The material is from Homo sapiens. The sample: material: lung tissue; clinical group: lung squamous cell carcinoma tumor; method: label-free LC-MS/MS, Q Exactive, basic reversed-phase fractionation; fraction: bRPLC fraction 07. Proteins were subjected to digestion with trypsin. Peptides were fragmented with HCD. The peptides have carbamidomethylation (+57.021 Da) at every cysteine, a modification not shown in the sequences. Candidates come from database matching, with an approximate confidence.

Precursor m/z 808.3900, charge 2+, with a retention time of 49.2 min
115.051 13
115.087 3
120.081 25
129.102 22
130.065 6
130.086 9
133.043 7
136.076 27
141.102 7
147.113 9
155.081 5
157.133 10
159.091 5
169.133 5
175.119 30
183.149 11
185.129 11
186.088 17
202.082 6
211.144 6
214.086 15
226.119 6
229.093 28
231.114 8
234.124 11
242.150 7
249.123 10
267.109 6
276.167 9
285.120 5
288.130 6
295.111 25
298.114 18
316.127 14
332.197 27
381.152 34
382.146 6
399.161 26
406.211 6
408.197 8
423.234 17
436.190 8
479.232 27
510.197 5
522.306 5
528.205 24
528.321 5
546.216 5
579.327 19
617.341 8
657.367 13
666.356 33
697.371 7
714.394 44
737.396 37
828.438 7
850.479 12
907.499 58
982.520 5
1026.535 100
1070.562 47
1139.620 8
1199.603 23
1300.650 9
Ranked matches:
1) (carb)-ANSTEYGLASGVFTR | 0.99
Calculated mass: 1614.7638 Da
Error: +1.0 ppm
Bonds covered: 14 of 14
Taxon: Homo sapiens
Neutral mass: 1614.765 Da
Peak assignments: 175.119 [y1 +R] | 276.167 [y2 +T] | 423.234 [y3 +F] | 522.306 [y4 +V] | 579.327 [y5 +G] | 666.356 [y6 +S] | 737.396 [y7 +A] | 850.479 [y8 +L] | 907.499 [y9 +G] | 1070.562 [y10 +Y] | 1199.603 [y11 +E] | 1300.650 [y12 +T] | 115.051 [b1 +(carb)-A] | 229.093 [b2 +N] | 316.127 [b3 +S] | 546.216 [b5 +TE] | 406.211 [y3-NH3] | 298.114 [b3-H2O] | 399.161 [b4-H2O] | 528.205 [b5-H2O] | 288.130 [a3] | 157.133 [internal-LA-CO] | 185.129 [internal-LA] | 202.082 [internal-NS] | 231.114 [internal-FT-H2O] | 242.150 [internal-GLA] | 249.123 [internal-FT] | 120.081 [imm F] | 136.076 [imm Y]